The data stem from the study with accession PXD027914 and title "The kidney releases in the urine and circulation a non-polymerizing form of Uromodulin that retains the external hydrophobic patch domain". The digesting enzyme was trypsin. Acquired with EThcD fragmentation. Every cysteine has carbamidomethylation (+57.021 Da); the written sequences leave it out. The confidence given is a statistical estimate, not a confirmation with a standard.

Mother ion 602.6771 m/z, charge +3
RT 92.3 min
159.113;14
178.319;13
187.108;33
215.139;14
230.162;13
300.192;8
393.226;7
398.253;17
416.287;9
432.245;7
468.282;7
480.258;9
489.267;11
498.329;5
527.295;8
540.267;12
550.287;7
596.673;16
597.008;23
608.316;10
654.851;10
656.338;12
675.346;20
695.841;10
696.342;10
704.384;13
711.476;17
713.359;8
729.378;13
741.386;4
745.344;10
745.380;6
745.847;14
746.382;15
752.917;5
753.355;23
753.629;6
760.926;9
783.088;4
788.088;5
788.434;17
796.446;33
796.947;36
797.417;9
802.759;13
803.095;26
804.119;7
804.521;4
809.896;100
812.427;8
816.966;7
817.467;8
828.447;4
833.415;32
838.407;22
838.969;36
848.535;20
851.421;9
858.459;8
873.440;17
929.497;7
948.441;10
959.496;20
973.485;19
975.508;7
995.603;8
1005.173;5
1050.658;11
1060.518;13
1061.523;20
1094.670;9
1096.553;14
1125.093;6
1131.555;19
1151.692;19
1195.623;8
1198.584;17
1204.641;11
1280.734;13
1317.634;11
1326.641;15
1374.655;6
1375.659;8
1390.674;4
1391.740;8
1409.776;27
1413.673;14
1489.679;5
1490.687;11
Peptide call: LTAIVPVHFVGEEAPVK (0.99)
Modifications: none
Share of listed intensity explained: 39%
Bonds covered: 14 of 16
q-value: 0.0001
Explained peaks: 215.14 b2 | 230.16 z2 | 398.25 z4 | 416.29 c4 | 498.33 b5 | 527.30 z5 | 596.67 p-H2O+++ | 597.01 p-H2O+++ 13C | 654.85 y12++ | 656.34 z6 | 704.38 y13++ | 711.48 c7 | 713.36 z7 | 729.38 y7 | 752.92 z14++ | 760.93 y14++ | 788.43 z15++ | 796.45 y15++ | 796.95 y15++ 13C | 812.43 z8 | 828.45 y8 | 838.97 c16++ | 848.54 c8 | 959.50 z9 | 975.51 y9 | 995.60 c9 | 1094.67 c10 | 1096.55 z10 | 1151.69 c11 | 1195.62 z11 | 1280.73 c12 | 1391.74 z13 | 1409.78 c13